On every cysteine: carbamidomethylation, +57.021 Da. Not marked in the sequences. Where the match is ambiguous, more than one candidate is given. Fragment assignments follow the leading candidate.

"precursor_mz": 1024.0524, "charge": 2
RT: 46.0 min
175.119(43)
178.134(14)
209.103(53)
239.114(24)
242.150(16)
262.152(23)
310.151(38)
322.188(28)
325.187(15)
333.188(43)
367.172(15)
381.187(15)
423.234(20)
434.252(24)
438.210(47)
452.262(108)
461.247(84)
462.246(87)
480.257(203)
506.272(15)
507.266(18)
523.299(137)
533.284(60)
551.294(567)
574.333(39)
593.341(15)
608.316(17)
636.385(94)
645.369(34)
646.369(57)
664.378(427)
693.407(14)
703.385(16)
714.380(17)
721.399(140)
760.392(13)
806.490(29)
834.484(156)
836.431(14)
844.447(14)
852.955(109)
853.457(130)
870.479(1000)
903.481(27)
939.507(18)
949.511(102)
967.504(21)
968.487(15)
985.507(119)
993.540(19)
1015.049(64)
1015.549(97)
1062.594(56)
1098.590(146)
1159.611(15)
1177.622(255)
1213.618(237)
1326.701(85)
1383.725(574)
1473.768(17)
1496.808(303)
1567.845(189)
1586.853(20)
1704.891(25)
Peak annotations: 175.12 (y1+), 209.10 (internal-HA), 239.11 (internal-TH), 242.15 (b3+), 262.15 (y2+), 310.15 (internal-ATH), 322.19 (internal-HAI), 325.19 (b4-H2O+), 333.19 (y3+), 367.17 (internal-GATH), 381.19 (internal-ATHA), 423.23 (internal-THAI), 452.26 (a5+), 461.25 (y4+), 462.25 (b5-H2O+), 480.26 (b5+), 523.30 (a6+), 533.28 (b6-H2O+), 551.29 (b6+), 574.33 (y5+), 636.39 (a7+), 645.37 (y6+), 646.37 (b7-H2O+), 664.38 (b7+), 693.41 (a8+), 703.39 (b8-H2O+), 721.40 (b8+), 806.49 (a9+), 834.48 (b9+), 844.45 (y16-NH3++), 852.96 (y16++), 853.46 (y8-NH3+), 870.48 (y8+), 903.48 (y17++), 949.51 (b10+), 967.50 (y19++), 968.49 (y9-NH3+), 985.51 (y9+), 1015.05 (p-H2O++), 1015.55 (p-H2O++ M+1), 1062.59 (b11+), 1098.59 (y10+), 1159.61 (b12-H2O+), 1177.62 (b12+), 1213.62 (y11+), 1326.70 (y12+), 1383.73 (y13+), 1473.77 (b15+), 1496.81 (y14+), 1567.85 (y15+), 1586.85 (b16+), 1704.89 (y16+)
Peptide call: LGATHAIGIDIDPQAIQASR (0.99)
Modifications: none
Formula: C88H147N27O29
Calculated monoisotopic mass: 2046.0858 Da
Mass error: +2.2 ppm
Bond coverage: 17 of 19
From protein: Ribosomal protein L11 methyltransferase (prmA, P60092)
Position in protein: 179-198
Taxon: Photorhabdus laumondii

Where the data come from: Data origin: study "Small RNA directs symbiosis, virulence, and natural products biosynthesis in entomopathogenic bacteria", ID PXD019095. Sampled organism(s): Photorhabdus laumondii. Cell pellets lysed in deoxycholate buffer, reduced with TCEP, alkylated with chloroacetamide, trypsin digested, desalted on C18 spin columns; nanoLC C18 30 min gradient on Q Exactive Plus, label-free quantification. enzyme=trypsin.